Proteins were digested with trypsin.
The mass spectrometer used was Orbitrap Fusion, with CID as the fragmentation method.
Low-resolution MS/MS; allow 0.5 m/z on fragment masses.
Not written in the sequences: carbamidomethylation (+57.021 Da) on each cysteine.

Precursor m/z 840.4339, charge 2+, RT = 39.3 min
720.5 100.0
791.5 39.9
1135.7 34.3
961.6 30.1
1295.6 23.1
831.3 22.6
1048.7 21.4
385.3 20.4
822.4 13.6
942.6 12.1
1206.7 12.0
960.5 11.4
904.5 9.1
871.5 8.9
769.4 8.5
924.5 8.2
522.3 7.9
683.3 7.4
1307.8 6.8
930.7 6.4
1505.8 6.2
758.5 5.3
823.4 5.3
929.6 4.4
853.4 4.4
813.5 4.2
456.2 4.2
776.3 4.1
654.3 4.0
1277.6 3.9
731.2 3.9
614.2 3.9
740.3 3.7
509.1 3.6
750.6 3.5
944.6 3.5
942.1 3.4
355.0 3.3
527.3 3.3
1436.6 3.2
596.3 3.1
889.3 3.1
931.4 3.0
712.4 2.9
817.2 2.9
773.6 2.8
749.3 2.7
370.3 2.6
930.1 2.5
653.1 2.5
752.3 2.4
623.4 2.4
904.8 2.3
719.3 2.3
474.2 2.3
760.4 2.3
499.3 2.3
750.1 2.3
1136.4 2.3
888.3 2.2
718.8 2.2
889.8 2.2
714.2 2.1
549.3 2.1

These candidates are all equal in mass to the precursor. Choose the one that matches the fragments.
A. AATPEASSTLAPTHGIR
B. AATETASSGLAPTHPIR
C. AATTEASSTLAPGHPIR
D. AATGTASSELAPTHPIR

B, i.e. AATETASSGLAPTHPIR.

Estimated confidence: 0.99
Assignments: y3+ 385.3, y4+ 522.3, y5+ 623.4, y6+ 720.5, y7+ 791.5, y8+ 904.5, y9+ 961.6, y10+ 1048.7, y11+ 1135.7, y12+ 1206.7, y13+ 1307.8, y15++ 769.4, b5+ 474.2, b8+ 719.3, b9+ 776.3, b10+ 889.3, b11+ 960.5, b14+ 1295.6, b16+ 1505.8, y9-NH3+ 944.6, b5-H2O+ 456.2, b6-H2O+ 527.3, b7-H2O+ 614.2, b9-H2O+ 758.5, b10-H2O+ 871.5, b11-H2O+ 942.6, b14-H2O+ 1277.6, parent-H2O++ 831.3